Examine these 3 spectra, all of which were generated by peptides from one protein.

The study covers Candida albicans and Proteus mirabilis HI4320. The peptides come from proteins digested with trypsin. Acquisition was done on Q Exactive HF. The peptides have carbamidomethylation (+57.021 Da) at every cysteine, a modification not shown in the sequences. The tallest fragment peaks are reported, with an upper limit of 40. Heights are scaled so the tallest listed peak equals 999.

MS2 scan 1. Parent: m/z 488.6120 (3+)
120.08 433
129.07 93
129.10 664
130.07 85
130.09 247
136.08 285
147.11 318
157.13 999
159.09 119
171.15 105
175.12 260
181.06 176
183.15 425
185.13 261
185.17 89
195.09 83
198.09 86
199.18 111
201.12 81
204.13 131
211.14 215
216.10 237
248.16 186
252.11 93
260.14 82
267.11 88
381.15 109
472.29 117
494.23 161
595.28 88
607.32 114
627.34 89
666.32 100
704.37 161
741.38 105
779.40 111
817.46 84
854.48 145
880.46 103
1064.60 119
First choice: ALSQPLLNHEITK, 0.99
Annotated peaks: 147.11 [y1 +K], 248.16 [y2 +T], 627.34 [y5 +HEI], 741.38 [y6 +N], 854.48 [y7 +L], 1064.60 [y9 +PL], 185.13 [b2 +AL], 129.10 [y1-18], 130.09 [y1-17], 157.13 [a2], 381.15 [NHE internal], 494.23 [LNHE internal], 704.37 [PLLNHE internal]

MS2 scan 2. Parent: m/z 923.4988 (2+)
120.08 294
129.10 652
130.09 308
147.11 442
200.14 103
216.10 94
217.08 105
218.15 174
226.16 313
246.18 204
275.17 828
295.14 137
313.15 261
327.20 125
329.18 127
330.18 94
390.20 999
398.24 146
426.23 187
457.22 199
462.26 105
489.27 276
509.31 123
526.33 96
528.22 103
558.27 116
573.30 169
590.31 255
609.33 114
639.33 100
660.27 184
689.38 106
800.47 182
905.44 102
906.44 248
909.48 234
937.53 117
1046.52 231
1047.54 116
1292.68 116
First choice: KPTNLFVHGYVTVN(deam)GAK, 0.99
Annotated peaks: 147.11 [y1 +K], 218.15 [y2 +A], 275.17 [y3 +G], 390.20 [y4 +N(deam)], 489.27 [y5 +V], 590.31 [y6 +T], 689.38 [y7 +V], 573.30 [y11^2+], 226.16 [b2 +KP], 327.20 [b3 +T], 800.47 [b7], 937.53 [b8 +H], 129.10 [y1-18], 130.09 [y1-17], 200.14 [y2-18], 216.10 [TN internal], 295.14 [PTN-18 internal], 313.15 [PTN internal], 329.18 [TNL internal], 426.23 [PTNL internal], 457.22 [VHGY internal], 120.08 [Imm-F]

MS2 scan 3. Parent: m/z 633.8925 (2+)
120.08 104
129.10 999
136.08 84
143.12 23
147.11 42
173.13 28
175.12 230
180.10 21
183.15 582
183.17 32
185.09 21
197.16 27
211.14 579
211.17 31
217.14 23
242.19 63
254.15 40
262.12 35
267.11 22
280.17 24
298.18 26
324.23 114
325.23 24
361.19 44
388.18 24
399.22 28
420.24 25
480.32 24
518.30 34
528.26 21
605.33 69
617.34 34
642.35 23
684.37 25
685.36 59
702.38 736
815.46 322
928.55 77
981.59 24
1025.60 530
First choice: LKPILPSLTER, 0.98
Annotated peaks: 175.12 [y1 +R], 518.30 [y4 +LTE], 605.33 [y5 +S], 702.38 [y6 +P], 815.46 [y7 +L], 928.55 [y8 +I], 1025.60 [y9 +P], 242.19 [b2 +LK], 388.18 [y3-17], 684.37 [y6-18], 685.36 [y6-17], 183.15 [PI-28 internal], 185.09 [PS internal], 211.14 [PI internal], 298.18 [LPS internal], 324.23 [PIL internal], 399.22 [PSLT internal]

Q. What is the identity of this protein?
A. Methionine--tRNA ligase (metG, B4ESY6, Proteus mirabilis).

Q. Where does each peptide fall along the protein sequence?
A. KPTNLFVHGYVTVNGAK (316-332), LKPILPSLTER (491-501), ALSQPLLNHEITK (514-526).

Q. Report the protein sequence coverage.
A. Residue count: 41 covered of 675 total (6%).